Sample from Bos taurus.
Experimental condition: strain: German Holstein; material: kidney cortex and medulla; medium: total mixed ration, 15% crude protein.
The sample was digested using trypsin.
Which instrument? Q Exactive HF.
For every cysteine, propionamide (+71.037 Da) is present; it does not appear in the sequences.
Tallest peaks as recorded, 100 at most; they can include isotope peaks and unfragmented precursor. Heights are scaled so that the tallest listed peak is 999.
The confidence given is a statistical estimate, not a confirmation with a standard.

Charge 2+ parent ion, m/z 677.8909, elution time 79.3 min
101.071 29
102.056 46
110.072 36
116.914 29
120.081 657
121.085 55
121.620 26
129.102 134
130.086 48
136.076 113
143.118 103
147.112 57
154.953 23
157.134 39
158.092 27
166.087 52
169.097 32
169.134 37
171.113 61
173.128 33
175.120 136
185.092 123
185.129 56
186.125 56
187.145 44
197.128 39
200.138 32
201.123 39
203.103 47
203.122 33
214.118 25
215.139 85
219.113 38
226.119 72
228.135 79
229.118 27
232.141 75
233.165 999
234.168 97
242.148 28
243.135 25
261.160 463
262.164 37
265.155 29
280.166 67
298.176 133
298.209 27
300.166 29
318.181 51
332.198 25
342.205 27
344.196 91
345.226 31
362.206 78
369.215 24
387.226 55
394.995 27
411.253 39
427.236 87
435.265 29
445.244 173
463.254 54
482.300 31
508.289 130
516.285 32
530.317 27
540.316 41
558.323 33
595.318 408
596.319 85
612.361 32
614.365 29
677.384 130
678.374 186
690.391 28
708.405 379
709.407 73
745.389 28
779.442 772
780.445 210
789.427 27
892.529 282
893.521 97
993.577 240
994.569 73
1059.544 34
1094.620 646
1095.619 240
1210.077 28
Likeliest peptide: FITTLAISYLGR - near certain
PTMs: none
Formula: C64H103N15O17
Matched intensity: 76%
Bonds covered: 10 of 11
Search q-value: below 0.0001
Order taken from the database: F1-I2
Annotation:
y1: 175.12
y2: 232.14
y3: 345.23
y4: 508.29
y5: 595.32
y6: 708.41
y7: 779.44
y8: 892.53
y9: 993.58
y10: 1094.62
b2: 261.16
b3: 362.21
b4: 463.25
y1-NH3: 158.09
y6-H2O: 690.39
b3-H2O: 344.20
b4-H2O: 445.24
b5-H2O: 558.32
a2: 233.17
internal-LG-CO: 143.12
internal-LA-CO: 157.13
internal-LG: 171.11
internal-IS-CO: 173.13
internal-TT-H2O: 185.09
internal-LA: 185.13
internal-IT-CO: 187.15
internal-IT-H2O: 197.13
internal-IS: 201.12
internal-TT: 203.10
internal-IT: 215.14
internal-TTLA: 387.23
immonium F: 120.08
immonium Y: 136.08
immonium F 13C: 121.09
a2 13C: 234.17
b2 13C: 262.16
y5 13C: 596.32
y6 13C: 709.41
y7 13C: 780.45
y10 13C: 1095.62